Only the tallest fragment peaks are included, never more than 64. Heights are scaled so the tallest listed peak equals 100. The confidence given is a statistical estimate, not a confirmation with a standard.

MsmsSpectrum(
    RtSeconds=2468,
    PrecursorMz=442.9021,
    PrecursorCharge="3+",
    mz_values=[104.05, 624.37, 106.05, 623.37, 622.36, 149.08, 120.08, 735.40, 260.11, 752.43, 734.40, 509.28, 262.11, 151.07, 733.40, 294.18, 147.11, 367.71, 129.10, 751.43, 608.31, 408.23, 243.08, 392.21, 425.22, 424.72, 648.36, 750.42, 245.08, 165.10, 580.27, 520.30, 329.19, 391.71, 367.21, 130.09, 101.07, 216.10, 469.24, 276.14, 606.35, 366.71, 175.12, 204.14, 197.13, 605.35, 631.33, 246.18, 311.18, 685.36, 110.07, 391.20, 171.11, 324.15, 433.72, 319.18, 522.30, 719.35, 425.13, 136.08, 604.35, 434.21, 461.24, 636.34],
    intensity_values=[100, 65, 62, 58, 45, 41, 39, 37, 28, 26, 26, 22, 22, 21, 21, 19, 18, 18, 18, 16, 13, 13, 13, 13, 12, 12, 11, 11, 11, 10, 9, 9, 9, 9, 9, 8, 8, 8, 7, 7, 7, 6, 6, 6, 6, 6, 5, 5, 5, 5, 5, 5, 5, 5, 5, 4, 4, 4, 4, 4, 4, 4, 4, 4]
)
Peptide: HWQQVQTMLR
Match probability: 0.90
Mods: none
Calculated monoisotopic mass: 1325.6663 Da
Precursor error: +13.7 ppm
Cleavages seen: 5 of 9
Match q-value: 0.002
Protein's organism: Leuconostoc gasicomitatum
Precursor neutral mass: 1325.684 Da
Order not fixed by the main ion series: H1-W2, T7-L9
Fragment assignments:
y1+	175.12
y4+	520.30
y5+	648.36
b2+	324.15
b4+	580.27
y5-NH3+	631.33
immonium Q	101.07
immonium M	104.05
immonium H	110.07

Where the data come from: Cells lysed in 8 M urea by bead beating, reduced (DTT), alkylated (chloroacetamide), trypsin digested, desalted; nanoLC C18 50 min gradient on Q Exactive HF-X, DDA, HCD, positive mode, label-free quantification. Conditions of this sample: material: bacterial cells; medium: meat simulation medium; time: exponential growth phase. For digestion, trypsin was used. The instrument in this experiment was Q Exactive HF-X; ions were fragmented by HCD.